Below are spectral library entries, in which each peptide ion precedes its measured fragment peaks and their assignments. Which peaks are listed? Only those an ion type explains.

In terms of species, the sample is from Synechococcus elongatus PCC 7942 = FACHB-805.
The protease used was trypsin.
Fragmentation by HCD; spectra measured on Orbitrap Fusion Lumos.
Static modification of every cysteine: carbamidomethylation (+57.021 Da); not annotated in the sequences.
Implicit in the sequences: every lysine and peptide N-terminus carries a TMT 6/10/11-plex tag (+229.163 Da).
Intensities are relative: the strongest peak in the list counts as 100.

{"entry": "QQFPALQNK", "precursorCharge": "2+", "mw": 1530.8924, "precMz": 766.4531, "data": {"230.171": [100, "cleaved tag"], "899.552": [45, "y6+"], "486.288": [37, "b2+"], "376.276": [30, "y1+"], "633.356": [29, "b3+"], "757.948": [28, "precursor-NH3++"], "358.229": [28, "b1+"], "605.362": [14, "a3+"], "490.319": [14, "y2+"], "618.378": [12, "y3+"], "1046.620": [12, "y7+"], "330.234": [11, "a1+"], "458.292": [9, "a2+"], "731.462": [9, "y4+"], "914.530": [9, "b6+"], "1174.675": [9, "y8+"], "801.445": [8, "b5+"], "1042.587": [6, "b7+"], "802.503": [6, "y5+"], "886.525": [4, "a6+"], "773.450": [4, "a5+"]}}
Probability correct: 0.99

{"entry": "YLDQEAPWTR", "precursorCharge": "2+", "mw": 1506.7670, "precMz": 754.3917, "data": {"230.171": [100, "cleaved tag"], "175.119": [46, "y1+"], "621.345": [26, "b3+"], "887.437": [25, "y7+"], "878.446": [22, "b5+"], "949.483": [21, "b6+"], "393.234": [20, "b1+"], "630.335": [18, "y5+"], "542.273": [15, "y4-NH3+"], "365.239": [13, "a1+"], "1115.548": [12, "y9+"], "559.299": [12, "y4+"], "136.076": [11, "Y immonium"], "749.403": [10, "b4+"], "732.381": [9, "b4-NH3+"], "1002.465": [8, "y8+"], "506.318": [8, "b2+"], "158.093": [7, "y1-NH3+"], "112.087": [6, "R-NH3 immonium"]}}
Probability correct: 0.99

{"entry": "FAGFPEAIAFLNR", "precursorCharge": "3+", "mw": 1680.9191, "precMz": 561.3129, "data": {"652.367": [100, "b4+"], "505.298": [65, "b3+"], "120.081": [63, "F immonium"], "620.353": [63, "y5+"], "227.103": [42, "PE internal"], "624.372": [38, "a4+"], "549.315": [34, "y4+"], "804.474": [24, "y7+"], "733.437": [22, "y6+"], "878.462": [21, "b6+"], "199.108": [20, "PE-CO internal"], "175.119": [19, "y1+"], "298.140": [16, "PEA internal"], "230.171": [16, "cleaved tag"], "272.136": [14, "y2-NH3+"], "402.246": [14, "y3+"], "933.517": [13, "y8+"], "949.499": [13, "b7+"], "448.276": [12, "b2+"], "377.239": [11, "b1+"], "157.134": [11, "AI-CO internal"], "185.129": [8, "AI internal"], "219.113": [8, "AF internal"], "289.162": [7, "y2+"], "191.118": [7, "AF-CO internal"], "233.165": [6, "FL-CO internal"], "385.221": [5, "y3-NH3+"], "332.197": [5, "IAF internal"], "349.244": [4, "a1+"], "850.468": [4, "a6+"], "158.093": [4, "y1-NH3+"], "256.166": [4, "AIA internal"], "921.504": [4, "a7+"], "1030.569": [4, "y9+"], "915.505": [4, "y8-H2O+"], "261.160": [4, "FL internal"], "532.288": [3, "y4-NH3+"], "420.281": [3, "a2+"], "477.302": [3, "a3+"], "228.135": [3, "LN internal"], "112.087": [3, "R-NH3 immonium"], "603.325": [2, "y5-NH3+"]}}
Probability correct: 0.99

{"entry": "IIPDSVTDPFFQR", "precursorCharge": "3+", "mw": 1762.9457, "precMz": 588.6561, "data": {"694.368": [100, "y5+"], "456.339": [76, "b2+"], "668.419": [45, "b4+"], "755.451": [45, "b5+"], "343.255": [36, "b1+"], "737.441": [22, "b5-H2O+"], "597.315": [20, "y4+"], "175.119": [19, "y1+"], "450.247": [17, "y3+"], "347.688": [15, "y5++"], "910.443": [15, "y7+"], "217.134": [13, "PF-CO internal"], "120.081": [12, "F immonium"], "230.171": [11, "cleaved tag"], "245.129": [11, "PF internal"], "315.260": [10, "a1+"], "282.109": [9, "PDS-H2O internal"], "213.087": [8, "PD internal"], "809.395": [8, "y6+"], "727.456": [8, "a5+"], "677.341": [8, "y5-NH3+"], "286.152": [8, "y2-NH3+"], "159.113": [7, "SV-CO internal"], "428.344": [6, "a2+"], "303.178": [6, "y2+"], "433.220": [5, "y3-NH3+"], "854.520": [5, "b6+"], "300.120": [4, "PDS internal"], "189.087": [4, "TD-CO internal"], "276.135": [4, "FQ internal"], "217.082": [4, "TD internal"], "185.092": [4, "PD-CO internal"], "392.197": [4, "PFF internal"], "826.525": [4, "a6+"], "158.093": [3, "y1-NH3+"], "201.124": [3, "VT internal"], "183.113": [2, "VT-H2O internal"], "520.256": [2, "PFFQ internal"], "1070.595": [2, "b8+"], "187.108": [2, "SV internal"], "360.156": [2, "DPF internal"], "580.289": [2, "y4-NH3+"], "112.087": [2, "R-NH3 immonium"]}}
Probability correct: 0.99

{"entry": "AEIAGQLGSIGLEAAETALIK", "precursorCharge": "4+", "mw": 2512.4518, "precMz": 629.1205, "data": {"489.360": [100, "y2+"], "376.276": [97, "y1+"], "799.452": [80, "b6+"], "602.445": [52, "y3+"], "614.372": [50, "b4+"], "543.335": [41, "b3+"], "671.393": [29, "b5+"], "673.482": [27, "y4+"], "774.529": [20, "y5+"], "430.250": [19, "b2+"], "186.088": [18, "GQ internal"], "771.457": [15, "a6+"], "171.113": [14, "LG internal"], "230.171": [14, "cleaved tag"], "1038.579": [13, "b9-H2O+"], "974.609": [11, "y7+"], "903.572": [11, "y6+"], "143.118": [11, "LG-CO internal"], "300.156": [10, "GLE internal"], "912.535": [10, "b7+"], "1056.589": [10, "b9+"], "201.087": [9, "EA internal"], "240.135": [9, "LGS-H2O internal"], "371.193": [8, "EIAG internal"], "173.092": [8, "TA internal"], "969.560": [7, "b8+"], "1045.647": [7, "y8+"], "258.145": [6, "LGS internal"], "284.124": [6, "AET-H2O internal"], "272.124": [6, "EAA internal"], "315.166": [5, "GSIG internal"], "515.340": [5, "a3+"], "1174.688": [5, "y9+"], "243.134": [5, "EI internal"], "314.172": [4, "EIA internal"], "257.125": [4, "AGQ internal"], "302.135": [4, "AET internal"], "1226.692": [4, "b11+"]}}
Probability correct: 0.99

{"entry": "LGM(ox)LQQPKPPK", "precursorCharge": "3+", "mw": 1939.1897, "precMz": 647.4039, "data": {"626.071": [100, "precursor-CH4SO+++"], "570.381": [42, "y3+"], "230.170": [38, "cleaved tag"], "512.850": [18, "y5++"], "376.276": [12, "y1+"], "473.329": [11, "y2+"], "852.516": [10, "b6-CH4SO+"], "315.260": [8, "a1+"], "343.254": [8, "b1+"], "1024.693": [8, "y5+"], "685.915": [7, "b8++"], "724.457": [6, "b5-CH4SO+"], "767.481": [6, "y10-CH4SO++"], "455.318": [5, "y2-H2O+"], "483.313": [4, "b3-CH4SO+"], "547.311": [4, "b3+"], "916.513": [4, "b6+"], "640.908": [3, "y7++"], "400.276": [3, "b2+"], "568.367": [3, "y6-NH3++"], "596.398": [3, "b4-CH4SO+"], "788.452": [3, "b5+"], "660.395": [3, "b4+"], "697.450": [2, "y8++"], "927.641": [2, "y4+"], "576.880": [2, "y6++"], "799.474": [2, "y10++"], "632.396": [2, "y7-NH3++"]}}
Probability correct: 0.99